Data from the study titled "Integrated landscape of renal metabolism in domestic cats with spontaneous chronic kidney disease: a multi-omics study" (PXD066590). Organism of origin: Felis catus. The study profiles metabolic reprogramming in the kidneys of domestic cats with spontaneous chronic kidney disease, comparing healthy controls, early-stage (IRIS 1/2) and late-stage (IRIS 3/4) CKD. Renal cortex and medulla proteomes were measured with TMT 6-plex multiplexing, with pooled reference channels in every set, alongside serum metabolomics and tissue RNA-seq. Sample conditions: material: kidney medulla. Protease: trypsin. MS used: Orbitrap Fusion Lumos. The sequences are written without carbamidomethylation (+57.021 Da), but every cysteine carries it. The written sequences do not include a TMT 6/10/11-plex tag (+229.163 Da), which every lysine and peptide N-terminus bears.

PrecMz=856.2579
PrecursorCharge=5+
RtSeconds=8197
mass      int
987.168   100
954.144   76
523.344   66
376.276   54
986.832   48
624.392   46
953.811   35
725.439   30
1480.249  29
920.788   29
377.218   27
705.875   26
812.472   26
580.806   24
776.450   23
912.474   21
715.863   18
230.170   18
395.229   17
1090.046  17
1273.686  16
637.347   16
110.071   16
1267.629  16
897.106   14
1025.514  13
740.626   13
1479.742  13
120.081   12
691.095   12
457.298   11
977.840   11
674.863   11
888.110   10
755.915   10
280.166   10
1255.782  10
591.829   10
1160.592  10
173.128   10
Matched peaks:
mz,ion
376.276,y1
523.344,y2
624.392,y3
725.439,y4
812.472,y5
580.806,b8 2+
1273.686,b9
637.347,b9 2+
705.875,b10 2+
912.474,b14 2+
1025.514,b16 2+
897.106,b21 3+
920.788,b22 3+
953.811,b23 3+
1479.742,b24 2+
986.832,b24 3+
1267.629,b20-H2O 2+
395.229,internal PPIS
110.071,H immonium
120.081,F immonium
230.170,whole tag
954.144,b23 3+ iso1
987.168,b24 3+ iso1
1480.249,b24 2+ iso1
Rank 1: FQHFATQAIHVGQEPEQWTSHAVVPPISLSTTFK
ID confidence: 90%
Modified residues: only the fixed ones
Chemical formula: C192[13C]8H300N48[15N]2O54
Error: +1.3 ppm
Share of listed intensity explained: 78%
Bond coverage: 14 of 33
Protein: Cystathionine gamma-lyase (CTH, A0ABI7Y2U1)
Location: 15-48
Neutral mass: 4276.253 Da
Stretches of unproven order: F1-A8, V11-E14, P15-E16, Q17-H21, P25-L29